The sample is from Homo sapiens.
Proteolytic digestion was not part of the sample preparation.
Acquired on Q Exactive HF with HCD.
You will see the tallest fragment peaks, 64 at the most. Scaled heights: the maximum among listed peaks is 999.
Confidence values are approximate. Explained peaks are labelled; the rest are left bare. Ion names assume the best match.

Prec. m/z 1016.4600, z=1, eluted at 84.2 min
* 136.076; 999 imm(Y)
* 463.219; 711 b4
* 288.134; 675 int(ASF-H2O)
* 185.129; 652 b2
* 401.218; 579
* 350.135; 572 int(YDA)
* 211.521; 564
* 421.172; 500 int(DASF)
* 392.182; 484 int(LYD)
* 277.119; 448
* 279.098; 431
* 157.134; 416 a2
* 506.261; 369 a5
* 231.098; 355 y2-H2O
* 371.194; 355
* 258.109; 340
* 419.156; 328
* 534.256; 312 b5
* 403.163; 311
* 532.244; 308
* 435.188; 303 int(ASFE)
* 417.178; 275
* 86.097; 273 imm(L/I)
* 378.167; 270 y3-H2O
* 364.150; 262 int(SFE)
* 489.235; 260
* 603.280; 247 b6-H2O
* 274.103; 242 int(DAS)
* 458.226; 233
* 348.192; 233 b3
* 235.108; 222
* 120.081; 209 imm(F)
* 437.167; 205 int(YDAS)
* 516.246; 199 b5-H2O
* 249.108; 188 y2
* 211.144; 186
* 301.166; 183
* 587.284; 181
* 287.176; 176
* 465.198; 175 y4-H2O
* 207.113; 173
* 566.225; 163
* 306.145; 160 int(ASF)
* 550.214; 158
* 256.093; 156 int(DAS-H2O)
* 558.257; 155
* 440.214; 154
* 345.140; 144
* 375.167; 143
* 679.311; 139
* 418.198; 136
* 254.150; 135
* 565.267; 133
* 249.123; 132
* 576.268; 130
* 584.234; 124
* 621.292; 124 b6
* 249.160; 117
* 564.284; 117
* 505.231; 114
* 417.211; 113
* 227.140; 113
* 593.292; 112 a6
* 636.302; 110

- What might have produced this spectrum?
  ALYDASFET
Assignment confidence: very strong

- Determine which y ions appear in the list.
  y2.

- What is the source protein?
  Destrin (DSTN, P60981), residues 83 to 91.

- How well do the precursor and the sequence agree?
  By calculation the m/z is 1016.4571, which means an error of +2.8 ppm.

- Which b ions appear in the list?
  b2, b3, b4, b5 and b6.